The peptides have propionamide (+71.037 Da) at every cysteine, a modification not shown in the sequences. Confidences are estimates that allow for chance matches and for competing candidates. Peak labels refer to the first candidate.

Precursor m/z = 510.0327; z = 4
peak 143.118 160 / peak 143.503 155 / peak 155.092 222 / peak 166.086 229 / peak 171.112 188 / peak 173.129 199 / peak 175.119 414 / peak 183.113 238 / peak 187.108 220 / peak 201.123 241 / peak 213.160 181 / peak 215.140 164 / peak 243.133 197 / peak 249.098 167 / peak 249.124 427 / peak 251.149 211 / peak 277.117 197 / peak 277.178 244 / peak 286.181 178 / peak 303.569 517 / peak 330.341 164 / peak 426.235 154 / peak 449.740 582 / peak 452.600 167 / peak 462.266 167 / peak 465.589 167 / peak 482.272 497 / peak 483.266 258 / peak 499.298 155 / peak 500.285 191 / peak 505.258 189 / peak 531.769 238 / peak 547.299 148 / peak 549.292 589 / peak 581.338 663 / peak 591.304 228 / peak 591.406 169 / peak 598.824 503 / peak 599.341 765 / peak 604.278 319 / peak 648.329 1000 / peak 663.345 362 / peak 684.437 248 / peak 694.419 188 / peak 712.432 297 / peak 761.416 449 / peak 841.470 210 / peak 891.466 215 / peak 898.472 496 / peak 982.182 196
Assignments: 143.118 -> internal-VA-CO, 171.112 -> internal-VA, 173.129 -> internal-TV-CO, 175.119 -> y1, 183.113 -> internal-TV-H2O, 201.123 -> internal-TV, 213.160 -> internal-LV, 215.140 -> internal-LE-CO, 243.133 -> internal-LE, 251.149 -> internal-HL, 426.235 -> b11³⁺, 449.740 -> y8²⁺, 462.266 -> y4, 482.272 -> b4-H2O, 500.285 -> b4, 505.258 -> y9-NH3²⁺, 549.292 -> y10²⁺, 581.338 -> b5-H2O, 591.304 -> y5, 598.824 -> y11²⁺, 599.341 -> b5, 648.329 -> y6, 663.345 -> y12²⁺, 684.437 -> a6, 694.419 -> b6-H2O, 712.432 -> b6, 761.416 -> y7, 841.470 -> b7, 898.472 -> y8
Interpretation: ETRLVLEVAQHLGESTVR (confident)
PTMs: none
Theoretical neutral mass: 2036.1015 Da
Explained intensity: 68%
Bond coverage: 11 of 17
Source protein: ATP synthase F(1) complex catalytic subunit beta, mitochondrial (ATP5F1B, P00829)
Location: 92-109
Taxon: Bos taurus
Order not fixed by the main ion series: E1-L4, A9-Q10, S15-V17

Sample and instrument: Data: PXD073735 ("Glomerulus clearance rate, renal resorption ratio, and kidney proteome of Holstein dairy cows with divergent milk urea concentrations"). Organism: Bos taurus. Experimental condition: strain: German Holstein; material: kidney cortex and medulla; medium: total mixed ration, 15% crude protein. Digest: trypsin. Instrument: Q Exactive HF.